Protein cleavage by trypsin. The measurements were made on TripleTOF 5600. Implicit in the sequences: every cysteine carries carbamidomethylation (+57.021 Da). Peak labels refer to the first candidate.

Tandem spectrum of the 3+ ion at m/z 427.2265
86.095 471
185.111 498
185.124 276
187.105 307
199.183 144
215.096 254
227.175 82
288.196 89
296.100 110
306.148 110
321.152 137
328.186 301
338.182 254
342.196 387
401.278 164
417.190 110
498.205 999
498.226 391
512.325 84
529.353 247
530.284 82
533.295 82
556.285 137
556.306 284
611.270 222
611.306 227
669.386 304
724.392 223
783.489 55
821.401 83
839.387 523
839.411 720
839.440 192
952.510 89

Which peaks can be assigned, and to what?
338.182: y2
498.205: y3
611.306: y4
306.148: y4 2+
724.392: y5
839.411: y6
952.510: y7
533.295: y8 2+
328.186: b3
556.306: b5
669.386: b6
321.152: y2-NH3
821.401: y6-H2O
187.105: a2
199.183: int II-CO
227.175: int II
86.095: immonium L/I

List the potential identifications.
DVIIDLLCYR
Probability: 99%
Close rivals: none

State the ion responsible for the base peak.
For m/z 498.205, the assignment is y3: the last 3 residues (CYR), charge 1+.

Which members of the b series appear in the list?
b3, b5 and b6.

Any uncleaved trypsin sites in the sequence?
Count: 0.

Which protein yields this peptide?
2-oxoadipate dehydrogenase complex component E1 (DHTKD1, Q96HY7), residues 422 to 431.